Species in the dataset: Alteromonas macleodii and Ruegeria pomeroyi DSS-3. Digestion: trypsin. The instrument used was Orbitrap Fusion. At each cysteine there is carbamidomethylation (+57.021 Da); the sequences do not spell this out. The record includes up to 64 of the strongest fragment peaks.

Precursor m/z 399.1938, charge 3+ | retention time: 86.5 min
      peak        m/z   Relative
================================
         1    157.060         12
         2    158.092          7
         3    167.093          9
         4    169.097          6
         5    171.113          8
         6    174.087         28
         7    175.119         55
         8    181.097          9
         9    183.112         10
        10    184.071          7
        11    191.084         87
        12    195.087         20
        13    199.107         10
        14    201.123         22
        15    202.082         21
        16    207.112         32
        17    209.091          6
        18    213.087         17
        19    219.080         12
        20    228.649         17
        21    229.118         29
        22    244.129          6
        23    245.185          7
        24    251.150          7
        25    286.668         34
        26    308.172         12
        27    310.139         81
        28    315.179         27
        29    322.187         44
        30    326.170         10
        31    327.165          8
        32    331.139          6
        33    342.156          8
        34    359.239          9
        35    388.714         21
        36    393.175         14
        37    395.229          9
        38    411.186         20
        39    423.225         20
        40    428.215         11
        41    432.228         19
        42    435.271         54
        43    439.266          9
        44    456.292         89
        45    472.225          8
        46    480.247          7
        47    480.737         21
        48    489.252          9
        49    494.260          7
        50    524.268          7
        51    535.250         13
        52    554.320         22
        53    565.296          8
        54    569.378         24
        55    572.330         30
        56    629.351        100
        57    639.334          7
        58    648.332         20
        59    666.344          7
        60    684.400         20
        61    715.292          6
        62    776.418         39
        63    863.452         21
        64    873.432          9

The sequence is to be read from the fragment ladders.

The precursor's neutral mass is 1194.560 Da, given m/z 399.1938 and charge 3+.

y series, reading in from the C-terminus, initial value water plus a proton (19.018):
y1 175.119: +156.101 = R
y2 322.187: +147.068 = F
y3 435.271: +113.084 = L/I
y4 572.330: +137.059 = H
y5 629.351: +57.021 = G
y6 776.418: +147.067 = F
y7 863.452: +87.034 = S
What is left from the last y ion to MH+: 332.11 = a stretch of undetermined residues

These steps get as far as <332.11>SFGHLFR, leaving the gaps open. I and L are not distinguished.

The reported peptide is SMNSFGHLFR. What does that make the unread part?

332.11 Da is SMN, whose residues add up to 332.115.
The peptide's calculated mass is 1194.560 Da.

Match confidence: 99%
Annotation: y1 175.12; y2 322.19; y3 435.27; y4 572.33; y4^2+ 286.67; y5 629.35; y5^2+ 315.18; y6 776.42; y6^2+ 388.71; y7 863.45; y7^2+ 432.23; y8^2+ 489.25; b2 219.08; y1-17 158.09; y4-18 554.32; y7-18^2+ 423.23; y8-18^2+ 480.25; y8-17^2+ 480.74; a2 191.08; int. GH-28 167.09; int. NS-28 174.09; int. NS-18 184.07; int. GH 195.09; int. NS 202.08; int. HL 251.15; int. GHL 308.17; int. FGH 342.16
Probable co-eluting peptide: LDLPALR, charge 2, m/z 399.25; its peaks: b2 229.12; y3 359.24; y4 456.29; y5 569.38; y6 684.40